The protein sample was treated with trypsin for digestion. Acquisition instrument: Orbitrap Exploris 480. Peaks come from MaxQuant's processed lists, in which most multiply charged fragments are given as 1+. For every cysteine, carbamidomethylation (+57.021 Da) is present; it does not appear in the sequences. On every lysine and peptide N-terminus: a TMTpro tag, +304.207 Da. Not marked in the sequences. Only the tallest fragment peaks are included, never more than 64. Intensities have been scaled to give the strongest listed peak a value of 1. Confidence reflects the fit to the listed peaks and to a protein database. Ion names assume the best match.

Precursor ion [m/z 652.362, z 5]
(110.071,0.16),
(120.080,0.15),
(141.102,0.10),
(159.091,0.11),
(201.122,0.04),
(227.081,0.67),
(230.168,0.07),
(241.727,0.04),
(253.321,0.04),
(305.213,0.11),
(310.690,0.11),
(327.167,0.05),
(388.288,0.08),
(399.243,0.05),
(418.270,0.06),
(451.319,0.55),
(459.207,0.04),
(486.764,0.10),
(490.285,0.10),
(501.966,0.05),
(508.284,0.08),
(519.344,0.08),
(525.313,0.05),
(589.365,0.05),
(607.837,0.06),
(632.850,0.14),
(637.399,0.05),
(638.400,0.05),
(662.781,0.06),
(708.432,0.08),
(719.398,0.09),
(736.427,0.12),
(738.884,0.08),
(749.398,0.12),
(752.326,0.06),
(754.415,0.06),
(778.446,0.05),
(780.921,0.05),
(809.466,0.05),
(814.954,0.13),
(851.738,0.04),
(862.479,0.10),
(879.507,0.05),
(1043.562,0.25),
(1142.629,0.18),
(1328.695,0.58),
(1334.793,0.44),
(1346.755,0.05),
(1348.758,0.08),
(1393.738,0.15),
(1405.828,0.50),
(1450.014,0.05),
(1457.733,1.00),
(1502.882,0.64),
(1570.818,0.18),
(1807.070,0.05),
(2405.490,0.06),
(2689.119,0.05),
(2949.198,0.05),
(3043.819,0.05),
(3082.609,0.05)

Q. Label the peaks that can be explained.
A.
y1 +K	451.319
y4^2 +IDR	418.270
y9	1334.793
y10 +A	1405.828
y11 +P	1502.882
y23^2	1346.755
b5	778.446
b7^2 +HG	486.764
b8 +A	1043.562
b9 +V	1142.629
b11 +AD	1328.695
b12 +E	1457.733
b13 +L	1570.818
b12-CH4SO	1393.738
internal-PASA	327.167
imm. H	110.071
intact tag	305.213

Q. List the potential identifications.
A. GM[Oxidation]GVIHGAVADELANPASAILDIDRK (high)

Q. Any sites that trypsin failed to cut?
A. 1 missed: after R25.

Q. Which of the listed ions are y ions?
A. y1, y4, y9, y10, y11 and y23.

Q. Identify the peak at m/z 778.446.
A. m/z 778.446 corresponds to b5, i.e. the first 5 residues (GMGVI), charge 1+.

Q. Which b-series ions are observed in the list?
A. b5, b7, b8, b9, b11, b12 and b13.